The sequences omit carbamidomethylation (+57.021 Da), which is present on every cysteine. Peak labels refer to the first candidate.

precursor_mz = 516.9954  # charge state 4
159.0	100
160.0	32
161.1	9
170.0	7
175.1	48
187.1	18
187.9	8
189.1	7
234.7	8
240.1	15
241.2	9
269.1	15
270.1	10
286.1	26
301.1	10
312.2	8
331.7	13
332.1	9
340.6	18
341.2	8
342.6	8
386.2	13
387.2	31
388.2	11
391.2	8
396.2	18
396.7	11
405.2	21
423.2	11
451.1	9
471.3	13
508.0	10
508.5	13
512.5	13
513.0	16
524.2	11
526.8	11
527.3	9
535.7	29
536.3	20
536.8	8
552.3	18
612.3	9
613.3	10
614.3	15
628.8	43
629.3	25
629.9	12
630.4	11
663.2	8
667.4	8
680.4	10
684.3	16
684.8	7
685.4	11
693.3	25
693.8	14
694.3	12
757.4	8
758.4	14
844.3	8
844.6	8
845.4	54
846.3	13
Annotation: 175.1 [y_1 +R] | 312.2 [y_2 +H] | 234.7 [y_3 2+ +R] | 684.3 [y_5 +SE] | 471.3 [y_7 2+ +QE] | 535.7 [y_8 2+ +E] | 628.8 [y_9 2+ +W] | 693.3 [y_10 2+ +E] | 757.4 [y_11 2+ +K] | 286.1 [b_2 +ER] | 423.2 [b_3 +H] | 552.3 [b_4 +E] | 680.4 [b_5 +K] | 340.6 [b_5 2+] | 667.4 [y_5-NH3] | 269.1 [b_2-NH3] | 405.2 [b_3-H2O or b_6 2+] | 159.0 [imm W]
First choice: ERHEKEWEQESERHR [high]
Formula: C85H129N31O30
Calculated monoisotopic mass: 2063.9522 Da
Taxon: Homo sapiens
Order taken from the database: E1-R2, Q9-E10, S11-E12

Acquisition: In terms of species, the sample is from Homo sapiens. Conditions of this sample: strain: U2OS; material: cell lysate immunoprecipitate; treatment: neocarzinostatin; time: 2 h; antibody: control IgG; extract: immunoprecipitation, on-bead digestion. The protease used was trypsin. The instrument was Orbitrap Fusion Lumos, and the fragmentation method was HCD. Expect fragment mass errors of up to 0.5 m/z.